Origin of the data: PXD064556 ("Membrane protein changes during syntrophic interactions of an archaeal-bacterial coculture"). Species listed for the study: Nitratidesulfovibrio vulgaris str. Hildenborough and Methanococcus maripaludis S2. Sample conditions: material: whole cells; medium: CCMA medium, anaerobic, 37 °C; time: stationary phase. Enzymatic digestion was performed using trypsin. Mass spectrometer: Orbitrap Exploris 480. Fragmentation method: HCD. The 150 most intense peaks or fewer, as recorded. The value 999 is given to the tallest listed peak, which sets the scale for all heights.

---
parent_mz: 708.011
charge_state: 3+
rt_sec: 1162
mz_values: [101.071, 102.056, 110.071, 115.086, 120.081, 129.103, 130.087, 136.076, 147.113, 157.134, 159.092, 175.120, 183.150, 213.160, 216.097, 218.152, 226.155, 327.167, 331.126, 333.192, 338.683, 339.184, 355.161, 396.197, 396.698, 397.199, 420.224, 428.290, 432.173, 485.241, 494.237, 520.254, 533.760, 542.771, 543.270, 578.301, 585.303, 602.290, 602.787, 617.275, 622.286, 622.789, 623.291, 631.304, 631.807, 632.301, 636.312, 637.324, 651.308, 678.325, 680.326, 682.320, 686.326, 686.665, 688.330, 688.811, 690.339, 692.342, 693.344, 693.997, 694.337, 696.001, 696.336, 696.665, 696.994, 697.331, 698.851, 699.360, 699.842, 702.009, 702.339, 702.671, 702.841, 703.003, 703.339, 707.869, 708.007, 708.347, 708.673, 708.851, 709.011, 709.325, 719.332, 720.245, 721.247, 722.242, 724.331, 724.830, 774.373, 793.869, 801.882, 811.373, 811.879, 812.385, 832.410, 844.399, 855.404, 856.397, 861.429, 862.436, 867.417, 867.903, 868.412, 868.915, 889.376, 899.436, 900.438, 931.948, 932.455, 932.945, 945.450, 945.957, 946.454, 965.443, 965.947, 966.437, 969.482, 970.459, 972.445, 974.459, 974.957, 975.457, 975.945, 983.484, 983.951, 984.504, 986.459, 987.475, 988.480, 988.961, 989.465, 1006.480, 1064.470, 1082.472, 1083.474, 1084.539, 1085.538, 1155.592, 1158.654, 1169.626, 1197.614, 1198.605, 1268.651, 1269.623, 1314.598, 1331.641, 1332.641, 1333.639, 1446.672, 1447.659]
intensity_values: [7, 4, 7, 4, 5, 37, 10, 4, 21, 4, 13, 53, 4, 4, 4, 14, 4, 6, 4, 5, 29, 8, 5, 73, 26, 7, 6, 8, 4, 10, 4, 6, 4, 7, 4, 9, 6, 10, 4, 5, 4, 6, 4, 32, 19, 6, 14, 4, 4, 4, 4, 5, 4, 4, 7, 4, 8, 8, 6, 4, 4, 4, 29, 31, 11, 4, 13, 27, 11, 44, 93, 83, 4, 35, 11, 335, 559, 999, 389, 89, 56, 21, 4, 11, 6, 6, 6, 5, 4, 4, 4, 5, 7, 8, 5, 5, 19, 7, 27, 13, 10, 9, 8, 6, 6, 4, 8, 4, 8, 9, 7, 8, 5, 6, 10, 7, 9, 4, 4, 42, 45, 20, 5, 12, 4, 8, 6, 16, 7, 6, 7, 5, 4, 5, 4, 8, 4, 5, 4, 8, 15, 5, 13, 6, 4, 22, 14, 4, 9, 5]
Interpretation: QSGVFRADQQVDDRVMDR (confidence 90%)
PTMs: none | Calculated mass: 2121.0021 Da | Bonds covered: 8 of 17 | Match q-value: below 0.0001 | Source protein: Large ribosomal subunit assembly factor BipA (typA, Q729W6) | Residues: 33-50 | Order not shown by the fragments: Q1-S2, G3-R6, Q9-D12, V15-D17
Peak identities: 708.347 precursor+++ 13C | 708.007 precursor+++ | 702.339 precursor-NH3+++ | 702.671 precursor-NH3+++ 13C | 396.197 y6++ | 175.120 y1 | 974.957 b17++ 13C | 702.009 precursor-H2O+++ | 974.459 b17++ | 703.003 precursor-NH3+++ 13C2 | 631.304 y10++ | 338.683 y5++ | 861.429 b8 | 396.698 y6++ 13C | 1331.641 b12 | 975.457 b17++ 13C2 | 631.807 y10++ 13C | 987.475 y8-H2O | 636.312 y16+++ | 1332.641 b12 13C | 862.436 b8 13C | 703.339 precursor-NH3+++ 13C3 | 965.947 b17-NH3++ | 867.417 y14-NH3++ | 1446.672 b13 | 339.184 y5++ 13C | 945.957 y16-NH3++ 13C | 101.071 a1 | 988.480 y8-H2O 13C | 397.199 y6++ 13C2 | 989.465 y17-NH3++ 13C | 945.450 y16-NH3++ | 988.961 y17-NH3++ | 889.376 y7-NH3 | 520.254 y4 | 622.789 y10-NH3++ | 724.331 y12++ | 965.443 b17-H2O++ | 844.399 b8-NH3 | 946.454 y16-NH3++ 13C2 | 120.081 Imm-F | 355.161 b4-NH3 | 724.830 y12++ 13C | 622.286 y10-H2O++ | 774.373 y6-NH3 | 801.882 b14++ | 216.097 b2 | 623.291 y10-NH3++ 13C | 688.811 y11++ | 1314.598 b12-NH3 | 1333.639 b12 13C2 | 793.869 y13-NH3++ | 972.445 b9-NH3 | 494.237 y8-H2O++